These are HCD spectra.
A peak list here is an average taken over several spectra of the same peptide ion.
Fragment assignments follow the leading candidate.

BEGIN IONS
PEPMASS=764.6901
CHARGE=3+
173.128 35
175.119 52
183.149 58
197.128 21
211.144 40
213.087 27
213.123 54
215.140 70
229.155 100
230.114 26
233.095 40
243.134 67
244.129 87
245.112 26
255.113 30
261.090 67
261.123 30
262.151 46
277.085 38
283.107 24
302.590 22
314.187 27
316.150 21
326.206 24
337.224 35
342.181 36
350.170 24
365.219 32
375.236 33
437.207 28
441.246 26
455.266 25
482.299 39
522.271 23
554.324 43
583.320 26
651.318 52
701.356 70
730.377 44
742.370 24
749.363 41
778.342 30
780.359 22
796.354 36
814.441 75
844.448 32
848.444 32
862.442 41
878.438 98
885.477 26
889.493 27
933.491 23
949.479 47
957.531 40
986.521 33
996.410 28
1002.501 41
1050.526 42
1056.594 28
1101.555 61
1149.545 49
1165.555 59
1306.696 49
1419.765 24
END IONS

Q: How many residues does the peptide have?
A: Residues: 20.

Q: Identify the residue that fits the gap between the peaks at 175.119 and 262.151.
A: The match is serine (S): gap 87.032, residue mass 87.032.

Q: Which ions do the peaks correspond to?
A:
175.119  y1
213.087  b2-CH4SO
262.151  y2
277.085  b2
316.150  SLD internal
350.170  FTT internal
375.236  y3
522.271  y4
651.318  y5
701.356  y6-CH4SO
778.342  b7-H2O
796.354  b7
814.441  y7-CH4SO
878.438  y7
885.477  y8-CH4SO
949.479  y8
986.521  y9-CH4SO
996.410  b9-H2O
1050.526  y9
1101.555  y10-CH4SO
1165.555  y10

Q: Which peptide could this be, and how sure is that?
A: {"M(ox)EFTTGLMSLDTALNEM(ox)LSR": "fairly high", "MEFTTGLM(ox)SLDTALNEM(ox)LSR": "very low"}
Too few site-determining ions to place the modification firmly.

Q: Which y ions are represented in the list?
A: y1, y2, y3, y4, y5, y7, y8, y9 and y10.

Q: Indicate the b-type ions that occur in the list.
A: b2 and b7.